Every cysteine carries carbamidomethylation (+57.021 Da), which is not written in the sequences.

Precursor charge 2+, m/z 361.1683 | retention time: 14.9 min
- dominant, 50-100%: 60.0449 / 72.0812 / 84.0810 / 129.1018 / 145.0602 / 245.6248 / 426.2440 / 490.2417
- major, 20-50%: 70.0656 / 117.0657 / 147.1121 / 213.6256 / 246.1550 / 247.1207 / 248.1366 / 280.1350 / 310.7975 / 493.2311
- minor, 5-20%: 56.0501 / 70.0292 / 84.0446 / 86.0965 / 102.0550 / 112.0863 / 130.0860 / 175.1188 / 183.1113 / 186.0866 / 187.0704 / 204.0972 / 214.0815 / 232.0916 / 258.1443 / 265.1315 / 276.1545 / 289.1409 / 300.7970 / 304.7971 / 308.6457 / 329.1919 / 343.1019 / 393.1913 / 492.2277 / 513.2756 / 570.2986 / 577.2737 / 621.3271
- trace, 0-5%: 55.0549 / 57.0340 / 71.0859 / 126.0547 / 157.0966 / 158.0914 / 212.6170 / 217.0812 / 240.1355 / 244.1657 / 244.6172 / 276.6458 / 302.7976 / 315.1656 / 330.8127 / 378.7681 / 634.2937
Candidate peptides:
1. SGSPM(ox)AR, probability 99%
Theoretical neutral mass: 720.3225 Da
Precursor error: -0.6 ppm
Intensity explained: 52%
Cleavages seen: 6 of 6
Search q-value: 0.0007
Order not shown by the fragments: none
Fragment ions:
a1: 60.04
Imm-P: 70.07
Imm-R-NH3: 112.09
a2: 117.07
b2: 145.06
y1-NH3: 158.09
y1: 175.12
a3: 204.10
y4-CH4SO²⁺: 213.63
b3-H2O: 214.08
b3: 232.09
y4²⁺: 245.62
y2: 246.16
y5-H2O²⁺: 280.14
y5²⁺: 289.14
y6-H2O²⁺: 308.65
y3-CH4SO: 329.19
y3: 393.19
y4-CH4SO: 426.24
y4: 490.24
y5-CH4SO: 513.28
y6-CH4SO: 570.30
y5: 577.27
y6: 634.29

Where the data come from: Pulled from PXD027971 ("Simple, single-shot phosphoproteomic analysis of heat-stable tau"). Species listed for the study: Macaca mulatta and Rattus norvegicus. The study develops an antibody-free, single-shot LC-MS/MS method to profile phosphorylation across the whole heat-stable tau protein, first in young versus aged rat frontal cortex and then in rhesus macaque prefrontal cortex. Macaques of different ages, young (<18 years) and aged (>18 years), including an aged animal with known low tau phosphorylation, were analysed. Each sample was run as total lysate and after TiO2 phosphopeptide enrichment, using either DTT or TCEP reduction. Conditions of this sample: material: dorsolateral prefrontal cortex; time: 28.6 years of age; age group: aged; extract: heat-stable fraction, total lysate (unenriched). Proteins were digested with trypsin. Which instrument? Q Exactive.